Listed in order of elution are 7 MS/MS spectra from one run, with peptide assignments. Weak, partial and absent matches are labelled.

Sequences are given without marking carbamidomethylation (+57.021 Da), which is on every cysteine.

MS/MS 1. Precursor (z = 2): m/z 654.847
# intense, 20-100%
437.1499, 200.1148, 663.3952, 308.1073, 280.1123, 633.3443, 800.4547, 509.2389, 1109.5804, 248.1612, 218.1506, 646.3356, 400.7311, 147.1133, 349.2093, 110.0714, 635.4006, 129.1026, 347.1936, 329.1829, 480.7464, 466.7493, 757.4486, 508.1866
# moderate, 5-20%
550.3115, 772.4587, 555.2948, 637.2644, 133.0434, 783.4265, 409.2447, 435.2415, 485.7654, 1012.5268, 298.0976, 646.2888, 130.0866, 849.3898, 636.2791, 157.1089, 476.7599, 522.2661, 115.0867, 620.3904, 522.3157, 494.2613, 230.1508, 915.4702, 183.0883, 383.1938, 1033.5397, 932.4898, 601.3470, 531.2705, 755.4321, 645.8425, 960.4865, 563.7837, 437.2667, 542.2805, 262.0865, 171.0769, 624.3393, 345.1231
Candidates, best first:
1) (+43.01)-RPPGVLHCTTK - 0.99
Share of listed intensity explained: 55%
Bonds covered: 9 of 10
Peak assignments: {"b1": 200.11, "b6": 663.40, "b7": 800.45, "y4": 509.24, "y10": 1109.58, "y2": 248.16, "precursor-NH3^2+": 646.34, "b7^2+": 400.73, "y1": 147.11, "y3": 349.21, "Imm-H": 110.07, "a6": 635.40, "y1-H2O": 129.10, "b8^2+": 480.75, "b5": 550.31, "a7": 772.46, "y10^2+": 555.29, "Imm-C(cam)": 133.04, "b7-NH3": 783.43, "y9": 1012.53, "internal HC": 298.10, "y1-NH3": 130.09, "b9-H2O^2+": 522.27, "a5": 522.32, "y2-H2O": 230.15, "y8": 915.47, "a8": 932.49, "internal PPGVLH": 601.35, "b9^2+": 531.27, "precursor-H2O^2+": 645.84, "b8": 960.49, "internal CT": 262.09}

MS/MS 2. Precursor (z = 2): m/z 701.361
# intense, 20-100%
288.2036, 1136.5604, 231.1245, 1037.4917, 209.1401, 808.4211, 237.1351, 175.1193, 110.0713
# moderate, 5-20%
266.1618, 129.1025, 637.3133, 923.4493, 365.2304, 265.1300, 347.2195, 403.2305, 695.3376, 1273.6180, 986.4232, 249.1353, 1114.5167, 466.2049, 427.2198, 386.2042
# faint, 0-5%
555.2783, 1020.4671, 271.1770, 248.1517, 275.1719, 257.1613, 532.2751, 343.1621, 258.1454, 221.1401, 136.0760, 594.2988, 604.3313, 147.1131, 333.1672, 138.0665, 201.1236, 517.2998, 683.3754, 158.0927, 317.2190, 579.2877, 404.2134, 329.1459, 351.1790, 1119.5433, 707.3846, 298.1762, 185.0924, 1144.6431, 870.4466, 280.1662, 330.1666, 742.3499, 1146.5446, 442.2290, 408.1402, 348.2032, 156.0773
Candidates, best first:
1) KHVNDLYEDLR - 0.99
Share of listed intensity explained: 76%
Bonds covered: 10 of 10
Peak assignments: {"y2": 288.20, "y9": 1136.56, "y8": 1037.49, "internal HV-CO": 209.14, "y6": 808.42, "internal HV": 237.14, "y1": 175.12, "Imm-H": 110.07, "b2": 266.16, "y10^2+": 637.31, "y7": 923.45, "b3": 365.23, "b3-H2O": 347.22, "y3": 403.23, "y5": 695.34, "y10": 1273.62, "b2-NH3": 249.14, "b9": 1114.52, "internal HVND": 466.20, "y3-NH3": 386.20, "y8-NH3": 1020.47, "y2-NH3": 271.18, "b2-H2O": 248.15, "y4": 532.28, "internal NDL": 343.16, "Imm-Y": 136.08, "b5": 594.30, "y1-NH3": 158.09, "internal VND": 329.15, "internal HVN": 351.18, "y9-NH3": 1119.54, "b6": 707.38, "b7": 870.45, "internal VNDL": 442.23, "internal YED": 408.14, "b3-NH3": 348.20}

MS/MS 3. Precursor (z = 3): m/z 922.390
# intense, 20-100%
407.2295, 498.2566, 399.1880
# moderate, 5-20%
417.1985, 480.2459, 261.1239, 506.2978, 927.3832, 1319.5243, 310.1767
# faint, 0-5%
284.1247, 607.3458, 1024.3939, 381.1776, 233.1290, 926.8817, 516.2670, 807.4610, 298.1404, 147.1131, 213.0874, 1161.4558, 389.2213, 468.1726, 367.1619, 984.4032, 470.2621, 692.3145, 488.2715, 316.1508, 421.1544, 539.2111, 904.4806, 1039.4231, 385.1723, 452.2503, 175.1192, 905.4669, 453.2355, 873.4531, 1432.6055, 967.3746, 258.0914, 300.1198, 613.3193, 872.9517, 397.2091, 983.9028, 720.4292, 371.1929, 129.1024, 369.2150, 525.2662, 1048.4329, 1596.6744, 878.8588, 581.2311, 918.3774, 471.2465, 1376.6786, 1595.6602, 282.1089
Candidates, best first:
1) EGSPDALQNPCYIGTHGCDTNAACR with an M+1 precursor - 0.70
2) EGSPDALQ(+0.98)NPCYIGTHGCDTNAACR - 0.15
3) EGSPDALQN(+0.98)PCYIGTHGCDTNAACR - 0.05
Peak assignments, assuming the first: {"y16^2+ M+1": 927.38, "y12": 1319.52, "y9": 1024.39, "y16^2+": 926.88, "y10": 1161.46, "b5-H2O": 468.17, "y17^2+ M+1": 984.40, "y6": 692.31, "b6-H2O": 539.21, "y18-NH3^2+": 1039.42, "y1": 175.12, "y13": 1432.61, "y8": 967.37, "y17^2+": 983.90, "y14 M+1": 1596.67, "y10^2+": 581.23, "y14": 1595.66}

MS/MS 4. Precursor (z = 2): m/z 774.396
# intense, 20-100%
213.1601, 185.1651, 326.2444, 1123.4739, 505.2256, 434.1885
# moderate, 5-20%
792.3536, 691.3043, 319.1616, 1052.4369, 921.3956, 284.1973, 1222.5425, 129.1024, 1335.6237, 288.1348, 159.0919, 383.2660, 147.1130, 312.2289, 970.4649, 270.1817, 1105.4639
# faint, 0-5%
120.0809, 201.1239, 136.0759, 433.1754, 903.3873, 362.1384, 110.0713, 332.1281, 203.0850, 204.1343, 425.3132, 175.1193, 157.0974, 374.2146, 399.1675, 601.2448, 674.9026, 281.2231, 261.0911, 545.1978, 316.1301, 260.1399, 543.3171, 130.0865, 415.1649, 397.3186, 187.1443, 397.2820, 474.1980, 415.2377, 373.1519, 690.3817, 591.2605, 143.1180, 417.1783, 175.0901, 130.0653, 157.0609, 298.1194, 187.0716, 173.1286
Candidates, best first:
1) IVLVAMETWADGDK - 0.99
Share of listed intensity explained: 86%
Bonds covered: 11 of 13
Peak assignments: {"b2": 213.16, "a2": 185.17, "b3": 326.24, "y10": 1123.47, "y5": 505.23, "y4": 434.19, "y7": 792.35, "y6": 691.30, "y3": 319.16, "y9": 1052.44, "y8": 921.40, "internal LVA": 284.20, "y11": 1222.54, "y1-H2O": 129.10, "y12": 1335.62, "internal TW": 288.13, "Imm-W": 159.09, "internal VLVA": 383.27, "y1": 147.11, "internal VLV": 312.23, "y10-H2O": 1105.46, "internal AMET": 433.18, "y8-H2O": 903.39, "internal MET": 362.14, "internal AME": 332.13, "internal AM": 203.09, "b4": 425.31, "internal ETW-H2O": 399.17, "internal ME": 261.09, "internal TW-CO": 260.14, "y1-NH3": 130.09, "a4": 397.32, "internal TWAD": 474.20, "internal LVAM": 415.24, "internal WAD": 373.15, "internal ETW": 417.18, "internal AM-CO": 175.09, "internal AD": 187.07}

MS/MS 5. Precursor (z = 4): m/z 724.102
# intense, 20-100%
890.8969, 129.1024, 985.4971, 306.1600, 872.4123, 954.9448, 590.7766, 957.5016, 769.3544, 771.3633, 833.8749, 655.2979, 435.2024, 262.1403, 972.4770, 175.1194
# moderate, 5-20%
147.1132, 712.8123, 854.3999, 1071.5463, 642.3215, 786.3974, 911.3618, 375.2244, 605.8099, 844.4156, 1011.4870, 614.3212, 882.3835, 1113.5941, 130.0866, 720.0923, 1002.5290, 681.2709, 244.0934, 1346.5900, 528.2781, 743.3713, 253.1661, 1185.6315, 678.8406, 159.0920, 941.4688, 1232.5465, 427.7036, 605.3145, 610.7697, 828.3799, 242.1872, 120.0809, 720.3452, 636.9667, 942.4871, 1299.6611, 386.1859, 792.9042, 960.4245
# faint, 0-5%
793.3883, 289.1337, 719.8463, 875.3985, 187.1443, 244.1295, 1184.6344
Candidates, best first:
1) LREENETLKNEIDELRTEMDEMR - 0.99
Share of listed intensity explained: 72%
Bonds covered: 17 of 22
Peak assignments: {"y14^2+": 890.90, "b8": 985.50, "y2": 306.16, "b7": 872.41, "y15^2+": 954.94, "y9^2+": 590.78, "a8": 957.50, "y12^2+": 769.35, "b6": 771.36, "y13^2+": 833.87, "y10^2+": 655.30, "y3": 435.20, "y1": 175.12, "y11^2+": 712.81, "b7-H2O": 854.40, "b5": 642.32, "y7": 911.36, "b10-NH3^2+": 605.81, "a7": 844.42, "y16^2+": 1011.49, "b10^2+": 614.32, "y14-NH3^2+": 882.38, "b9": 1113.59, "precursor-NH3^4+ M+1": 720.09, "y5": 681.27, "internal EN": 244.09, "b4": 528.28, "a6": 743.37, "b2-NH3": 253.17, "b11^2+": 678.84, "b7-H2O^2+": 427.70, "b10-H2O^2+": 605.31, "internal LK": 242.19, "precursor-NH3^4+ M+2": 720.35, "y15^3+": 636.97, "b6^2+": 386.19, "b13^2+": 792.90, "y2-NH3": 289.13, "precursor-NH3^4+": 719.85, "y21^3+": 875.40}

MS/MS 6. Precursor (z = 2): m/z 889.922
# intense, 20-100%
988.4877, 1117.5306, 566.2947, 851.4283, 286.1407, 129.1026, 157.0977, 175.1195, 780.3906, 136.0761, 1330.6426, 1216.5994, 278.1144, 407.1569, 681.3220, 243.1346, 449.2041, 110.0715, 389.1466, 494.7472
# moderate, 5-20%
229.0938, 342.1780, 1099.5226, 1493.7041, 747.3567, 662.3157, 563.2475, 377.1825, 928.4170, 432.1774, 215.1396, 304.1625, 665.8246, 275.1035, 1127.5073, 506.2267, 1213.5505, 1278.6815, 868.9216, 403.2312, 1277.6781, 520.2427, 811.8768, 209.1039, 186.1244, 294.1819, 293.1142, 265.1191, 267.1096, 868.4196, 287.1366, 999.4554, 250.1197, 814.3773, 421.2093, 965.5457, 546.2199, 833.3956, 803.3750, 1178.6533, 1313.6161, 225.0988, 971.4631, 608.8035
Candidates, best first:
1) (+43.01)-IEYNVEHAVDYVER - 0.99
Share of listed intensity explained: 87%
Bonds covered: 13 of 13
Peak assignments: {"y8": 988.49, "y9": 1117.53, "y4": 566.29, "y7": 851.43, "b2": 286.14, "a1": 129.10, "b1": 157.10, "y1": 175.12, "y6": 780.39, "Imm-Y": 136.08, "y11": 1330.64, "y10": 1216.60, "internal YN": 278.11, "internal EYN": 407.16, "y5": 681.32, "b3": 449.20, "Imm-H": 110.07, "internal EYN-H2O": 389.15, "y8^2+": 494.75, "y9-H2O": 1099.52, "y12": 1493.70, "y12^2+": 747.36, "b5": 662.32, "b4": 563.25, "internal YNV": 377.18, "b7": 928.42, "y2": 304.16, "y11^2+": 665.82, "internal EY-H2O": 275.10, "internal EYNV": 506.23, "b10": 1213.55, "y3": 403.23, "y13^2+": 811.88, "internal HA": 209.10, "internal EY": 293.11, "internal EY-CO": 265.12, "internal EH": 267.11, "y2-NH3": 287.14, "b8": 999.46, "internal YN-CO": 250.12, "a3": 421.21, "b4-NH3": 546.22, "y11-NH3": 1313.62, "y8-NH3": 971.46, "y10^2+": 608.80}

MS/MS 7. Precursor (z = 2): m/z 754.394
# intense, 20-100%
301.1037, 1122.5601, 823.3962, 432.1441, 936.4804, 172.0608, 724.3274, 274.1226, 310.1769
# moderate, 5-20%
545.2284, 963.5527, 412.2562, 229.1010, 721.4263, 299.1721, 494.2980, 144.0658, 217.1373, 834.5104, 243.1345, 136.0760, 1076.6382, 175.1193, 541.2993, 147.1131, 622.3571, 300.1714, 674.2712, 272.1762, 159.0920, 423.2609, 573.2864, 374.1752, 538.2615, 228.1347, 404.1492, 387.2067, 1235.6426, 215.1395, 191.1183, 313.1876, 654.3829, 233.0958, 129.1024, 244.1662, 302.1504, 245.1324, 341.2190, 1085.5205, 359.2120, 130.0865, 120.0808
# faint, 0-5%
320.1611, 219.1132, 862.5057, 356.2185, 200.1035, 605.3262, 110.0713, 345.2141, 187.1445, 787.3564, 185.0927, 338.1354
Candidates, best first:
1) (+42.01)-EEMLEIVQAIYK - 0.99
Share of listed intensity explained: 57%
Bonds covered: 11 of 11
Peak assignments: {"b2": 301.10, "b3": 432.14, "b1": 172.06, "y2": 310.18, "b4": 545.23, "y8": 963.55, "internal IVQA": 412.26, "y6": 721.43, "internal VQA": 299.17, "y4": 494.30, "a1": 144.07, "internal ML-CO": 217.14, "y7": 834.51, "internal LE": 243.13, "Imm-Y": 136.08, "y9": 1076.64, "y1": 147.11, "y5": 622.36, "b5": 674.27, "y3": 423.26, "internal EML": 374.18, "internal VQ": 228.13, "a3": 404.15, "internal LE-CO": 215.14, "internal QAI": 313.19, "y1-H2O": 129.10, "internal ML": 245.13, "internal IVQ": 341.22, "b9": 1085.52, "y1-NH3": 130.09, "internal LEI": 356.22, "internal QA": 200.10, "y5-NH3": 605.33, "b6": 787.36}

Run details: The sample is from Homo sapiens. Sample details: clinical group: histologically normal; time: adult; material: frontal cortex; extract: basic reversed-phase peptide fractionation; method: basic reversed-phase fractionation, LTQ Orbitrap Elite; fraction: 23. The sample was digested using trypsin. Precursors were fragmented using HCD.